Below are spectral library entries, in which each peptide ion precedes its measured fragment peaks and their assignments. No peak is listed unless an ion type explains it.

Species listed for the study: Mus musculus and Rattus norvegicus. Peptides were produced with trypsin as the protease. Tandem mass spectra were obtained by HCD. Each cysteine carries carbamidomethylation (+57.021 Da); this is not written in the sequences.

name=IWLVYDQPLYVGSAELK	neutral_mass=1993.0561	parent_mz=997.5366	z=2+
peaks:
101.07, 3 Imm-Q
129.10, 7 y1-H2O+
136.08, 10 Imm-Y
147.11, 5 y1+
159.09, 7 Imm-W
185.16, 7 LV-CO internal
213.16, 7 LV internal
244.09, 3 DQ internal
260.20, 6 y2+
263.14, 3 VY internal
272.18, 27 a2+
300.17, 100 b2+
374.21, 4 PLY internal
376.22, 2 LVY internal
389.24, 3 y3+
399.24, 8 WLV internal
407.15, 5 YDQ internal
413.25, 45 b3+
460.28, 4 y4+
473.28, 2 PLYV internal
484.33, 4 a4+
512.33, 6 b4+
547.31, 3 y5+
562.30, 3 WLVY internal
604.33, 22 y6+
703.39, 14 y7+
866.46, 11 y8+
1076.60, 36 y10+
1187.63, 9 y11-NH3+
1204.64, 5 y11+
1319.69, 12 y12+
1482.74, 16 y13+
1483.74, 17 y13+ isotope
1581.82, 7 y14+
1582.83, 9 y14+ isotope
Conf.: very strong

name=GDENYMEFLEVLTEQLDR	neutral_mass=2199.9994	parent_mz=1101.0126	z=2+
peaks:
102.05, 13 Imm-E
120.08, 29 Imm-F
136.08, 30 Imm-Y
173.06, 19 b2+
175.12, 74 y1+
226.08, 17 EN-H2O internal
244.09, 22 EN internal
250.12, 17 NY-CO internal
278.11, 19 NY internal
290.15, 14 y2+
403.23, 16 y3+
416.14, 25 b4+
531.29, 41 y4+
562.18, 19 b5-NH3+
579.20, 35 b5+
660.33, 25 y5+
761.38, 70 y6+
822.26, 17 b7-NH3+
874.46, 100 y7+
973.53, 70 y8+
1215.65, 57 y10+
1216.67, 58 y10+ isotope
1362.73, 93 y11+
1491.75, 46 y12+
1492.73, 59 y12+ isotope
1622.81, 35 y13+
Conf.: very strong